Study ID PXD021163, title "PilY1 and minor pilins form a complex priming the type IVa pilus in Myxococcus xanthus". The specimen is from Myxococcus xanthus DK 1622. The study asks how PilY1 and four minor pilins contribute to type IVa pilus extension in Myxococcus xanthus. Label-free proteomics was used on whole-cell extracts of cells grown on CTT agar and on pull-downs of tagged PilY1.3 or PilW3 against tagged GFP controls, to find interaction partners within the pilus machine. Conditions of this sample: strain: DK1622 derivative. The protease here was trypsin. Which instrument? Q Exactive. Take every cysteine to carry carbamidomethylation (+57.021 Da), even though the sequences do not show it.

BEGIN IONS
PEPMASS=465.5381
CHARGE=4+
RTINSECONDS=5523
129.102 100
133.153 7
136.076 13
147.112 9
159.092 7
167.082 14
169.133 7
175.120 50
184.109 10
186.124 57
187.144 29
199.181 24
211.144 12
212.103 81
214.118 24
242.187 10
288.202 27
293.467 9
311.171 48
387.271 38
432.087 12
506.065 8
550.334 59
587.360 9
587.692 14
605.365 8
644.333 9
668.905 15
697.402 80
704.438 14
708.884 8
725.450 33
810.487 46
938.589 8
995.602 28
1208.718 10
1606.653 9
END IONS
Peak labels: y1 +R = 175.120, y2 +I = 288.202, y3 +V = 387.271, y4 +Y = 550.334, y5 +F = 697.402, y6 +L = 810.487, y7 +K = 938.589, y8 +G = 995.602, y10 +NV = 1208.718, y11++ +K = 668.905, y12++ +L = 725.450, y15+++ +PNV = 587.360, b3 +VPN = 311.171, a2 = 169.133, int PN-CO = 184.109, int GK = 186.124, int PN = 212.103, int NV = 214.118, int LK = 242.187, imm Y = 136.076, y15+++ iso1 = 587.692
Possible identities: {"VPNVLKNVGKLFYVIR": "99%"}
PTMs: none; Theoretical neutral mass: 1858.1193 Da; Bonds covered: 13 of 15; Order taken from the database: P2-N3, N7-V8